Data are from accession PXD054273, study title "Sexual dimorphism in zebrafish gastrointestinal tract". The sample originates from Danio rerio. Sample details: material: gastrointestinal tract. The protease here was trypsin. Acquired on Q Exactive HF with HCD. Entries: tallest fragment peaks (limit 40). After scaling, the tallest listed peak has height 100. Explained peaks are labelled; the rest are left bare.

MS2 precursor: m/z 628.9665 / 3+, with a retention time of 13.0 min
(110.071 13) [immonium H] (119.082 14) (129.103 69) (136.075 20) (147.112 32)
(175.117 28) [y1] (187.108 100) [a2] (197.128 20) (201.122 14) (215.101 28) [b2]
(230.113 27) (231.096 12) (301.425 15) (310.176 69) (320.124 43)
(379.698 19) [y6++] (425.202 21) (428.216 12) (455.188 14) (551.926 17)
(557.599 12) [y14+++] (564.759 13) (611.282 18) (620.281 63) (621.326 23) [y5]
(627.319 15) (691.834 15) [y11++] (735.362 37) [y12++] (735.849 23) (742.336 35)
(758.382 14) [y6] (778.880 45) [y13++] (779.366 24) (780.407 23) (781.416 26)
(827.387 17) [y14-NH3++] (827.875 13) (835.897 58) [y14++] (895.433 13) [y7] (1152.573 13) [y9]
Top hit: DVNSSTEKEHHDAIFR
Certainty: 0.99
Other candidates: none
PTMs: none | Theoretical neutral mass: 1883.8762 Da | Precursor mass error: +0.8 ppm | Backbone bonds with an ion: 9 of 15 | Protein: Eukaryotic translation initiation factor 4 gamma 2 (eif4g2b, A0A8M1N4J3) | Protein positions: 59-74 | Species: Danio rerio | Order not fixed by the main ion series: D1-V2, T6-E7, K8-E9, D12-F15